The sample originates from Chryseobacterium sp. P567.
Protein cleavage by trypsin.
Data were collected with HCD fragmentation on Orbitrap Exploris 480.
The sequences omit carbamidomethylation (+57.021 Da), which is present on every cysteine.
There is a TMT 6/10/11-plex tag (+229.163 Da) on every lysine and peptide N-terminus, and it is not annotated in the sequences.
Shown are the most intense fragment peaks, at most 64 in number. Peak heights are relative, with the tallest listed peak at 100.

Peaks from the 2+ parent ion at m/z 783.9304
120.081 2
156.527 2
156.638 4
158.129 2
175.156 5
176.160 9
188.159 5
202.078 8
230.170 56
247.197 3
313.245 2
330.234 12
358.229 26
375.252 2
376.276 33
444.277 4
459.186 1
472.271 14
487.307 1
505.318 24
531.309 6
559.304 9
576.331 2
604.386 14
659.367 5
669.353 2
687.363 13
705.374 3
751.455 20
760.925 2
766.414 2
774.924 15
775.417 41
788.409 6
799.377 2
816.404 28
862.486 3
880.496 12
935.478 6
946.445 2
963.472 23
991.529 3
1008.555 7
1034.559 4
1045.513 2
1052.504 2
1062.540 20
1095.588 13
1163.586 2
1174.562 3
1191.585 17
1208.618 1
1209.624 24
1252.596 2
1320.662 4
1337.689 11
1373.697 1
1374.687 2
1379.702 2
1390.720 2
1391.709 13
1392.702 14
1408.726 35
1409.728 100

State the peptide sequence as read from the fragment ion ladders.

Converting the precursor at m/z 783.9304 (2+) to neutral mass gives 1565.846 Da.

y fragments, read from the C-terminus, starting with one water and one proton (19.018):
y1 376.276: +357.258 = K(+229.16)
y2 505.318: +129.042 = E
y3 604.386: +99.068 = V
y4 751.455: +147.069 = F
y5 880.496: +129.041 = E
y6 1008.555: +128.059 = Q
y7 1095.588: +87.033 = S
y8 1209.624: +114.036 = N
The whole peptide (MH+) lies 357.23 above the last y ion, matching Q with the terminal +229.16

b ladder as read from the N-terminus, with a proton (1.007) as the base:
b1 358.229: +357.222 = Q with the terminal +229.16
b2 472.271: +114.042 = N
b3 559.304: +87.033 = S
b4 687.363: +128.059 = Q
b5 816.404: +129.041 = E
b6 963.472: +147.068 = F
b7 1062.540: +99.068 = V
b8 1191.585: +129.045 = E
Subtracting water and the last b ion from MH+: 357.26 = K(+229.16)

Match: QNSQEFVEK, calculated mass 1565.846 Da.

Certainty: near certain
Assigned peaks: 230.170 is cleaved tag; 775.417 is parent-NH3^2; 376.276 is y1; 816.404 is b5; 358.229 is b1; 505.318 is y2; 1209.624 is y8; 963.472 is b6; 751.455 is y4; 1062.540 is b7; 1191.585 is b8; 774.924 is parent-H2O^2; 604.386 is y3; 472.271 is b2; 687.363 is b4; 1095.588 is y7; 880.496 is y5; 330.234 is a1; 559.304 is b3; 1008.555 is y6; 788.409 is a5; 531.309 is a3; 935.478 is a6; 659.367 is a4; 444.277 is a2; 991.529 is y6-NH3; 1174.562 is b8-NH3; 862.486 is y5-H2O; 1163.586 is a8; 1045.513 is b7-NH3; 669.353 is b4-H2O; 799.377 is b5-NH3; 946.445 is b6-NH3; 120.081 is immonium F; 487.307 is y2-H2O; 459.186 is internal NSQE